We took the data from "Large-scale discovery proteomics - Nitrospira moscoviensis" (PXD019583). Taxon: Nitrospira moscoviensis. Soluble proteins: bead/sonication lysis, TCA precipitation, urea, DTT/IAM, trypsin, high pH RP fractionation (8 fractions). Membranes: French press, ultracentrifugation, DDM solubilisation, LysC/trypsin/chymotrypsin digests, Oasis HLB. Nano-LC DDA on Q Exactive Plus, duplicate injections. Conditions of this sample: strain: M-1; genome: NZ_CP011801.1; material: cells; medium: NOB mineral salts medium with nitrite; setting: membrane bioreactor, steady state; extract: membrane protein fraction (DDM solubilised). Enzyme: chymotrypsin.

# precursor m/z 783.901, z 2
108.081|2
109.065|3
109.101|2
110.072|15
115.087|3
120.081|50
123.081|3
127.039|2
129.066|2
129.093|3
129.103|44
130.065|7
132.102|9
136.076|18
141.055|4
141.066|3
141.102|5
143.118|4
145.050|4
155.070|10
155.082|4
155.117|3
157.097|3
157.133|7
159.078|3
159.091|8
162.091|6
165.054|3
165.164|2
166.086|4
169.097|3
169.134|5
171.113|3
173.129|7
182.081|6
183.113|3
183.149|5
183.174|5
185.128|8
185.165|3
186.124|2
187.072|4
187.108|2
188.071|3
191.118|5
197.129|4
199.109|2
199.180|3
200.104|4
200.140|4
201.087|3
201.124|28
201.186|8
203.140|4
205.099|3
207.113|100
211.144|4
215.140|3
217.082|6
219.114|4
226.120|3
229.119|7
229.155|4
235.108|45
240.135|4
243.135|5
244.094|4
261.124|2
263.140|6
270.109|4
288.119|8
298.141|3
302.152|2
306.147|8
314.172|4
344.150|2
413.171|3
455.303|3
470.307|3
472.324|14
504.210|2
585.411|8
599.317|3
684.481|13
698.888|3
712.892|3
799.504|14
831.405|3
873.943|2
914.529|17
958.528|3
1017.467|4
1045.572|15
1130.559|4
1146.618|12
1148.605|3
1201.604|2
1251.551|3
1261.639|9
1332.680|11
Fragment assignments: 132.102 is y1+; 203.140 is y2+; 472.324 is y4+; 585.411 is y5+; 684.481 is y6+; 799.504 is y7+; 914.529 is y8+; 1045.572 is y9+; 1146.618 is y10+; 1261.639 is y11+; 1332.680 is y12+; 235.108 is b2+; 306.147 is b3+; 1251.551 is b11+; 185.128 is y2-H2O+; 455.303 is y4-NH3+; 504.210 is b5-H2O+; 207.113 is a2+; 159.078 is int. AD-CO; 187.072 is int. AD; 191.118 is int. FA-CO; 217.082 is int. DT; 219.114 is int. FA; 270.109 is int. ADT-H2O; 288.119 is int. ADT; 120.081 is immonium F
Proposed peptide: SFADTMDDVIRIAL 99%
Molecular formula: C68H111N17O23S
Matched intensity: 51%
Taxon: Nitrospira moscoviensis
Neutral mass: 1565.787 Da
Stretches of unproven order: S1-F2